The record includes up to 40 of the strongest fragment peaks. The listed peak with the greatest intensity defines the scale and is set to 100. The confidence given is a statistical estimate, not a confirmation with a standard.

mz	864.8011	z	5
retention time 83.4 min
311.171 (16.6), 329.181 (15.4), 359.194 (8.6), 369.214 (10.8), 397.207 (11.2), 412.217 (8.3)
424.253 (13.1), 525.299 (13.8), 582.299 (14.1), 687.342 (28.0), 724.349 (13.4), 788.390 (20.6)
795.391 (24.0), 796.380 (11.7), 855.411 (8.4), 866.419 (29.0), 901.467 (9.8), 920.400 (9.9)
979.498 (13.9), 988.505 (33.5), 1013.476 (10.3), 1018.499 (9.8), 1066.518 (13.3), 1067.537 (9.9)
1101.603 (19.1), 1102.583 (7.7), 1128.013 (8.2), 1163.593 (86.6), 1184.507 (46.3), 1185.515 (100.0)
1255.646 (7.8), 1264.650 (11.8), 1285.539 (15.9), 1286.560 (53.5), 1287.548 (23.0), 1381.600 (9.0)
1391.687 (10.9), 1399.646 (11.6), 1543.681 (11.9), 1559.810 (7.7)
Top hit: (carb)-EC(cam)C(cam)EKPLLEKSHC(cam)IAEVENDEM(ox)PADLPSLAADFVESK (confidence 15%); or EC(cam)C(cam)EK(carb)PLLEKSHC(cam)IAEVENDEM(ox)PADLPSLAADFVESK (confidence 10%); or EC(cam)C(cam)EKPLLEK(carb)SHC(cam)IAEVENDEM(ox)PADLPSLAADFVESK (confidence 5%); or other (confidence 70%)
The site of the modification is ambiguous.
Precursor neutral mass: 4318.969 Da
Peak identities, taking the likeliest candidate:
369.214 internal PSLA
397.207 internal PADL
582.299 y11++
687.342 y13-H2O++
724.349 y6
795.391 y7
866.419 y8
979.498 y9
1163.593 y11
1184.507 b9-H2O
1185.515 b19++
1391.687 y13
1399.646 b11-H2O
1559.810 y15

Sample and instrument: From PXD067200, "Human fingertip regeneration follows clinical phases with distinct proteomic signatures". Source species: Homo sapiens. Sample details: material: wound fluid; clinical group: fingertip amputation wound; treatment: silicone finger cap. Enzyme: trypsin. Instrument for these spectra: Q Exactive HF.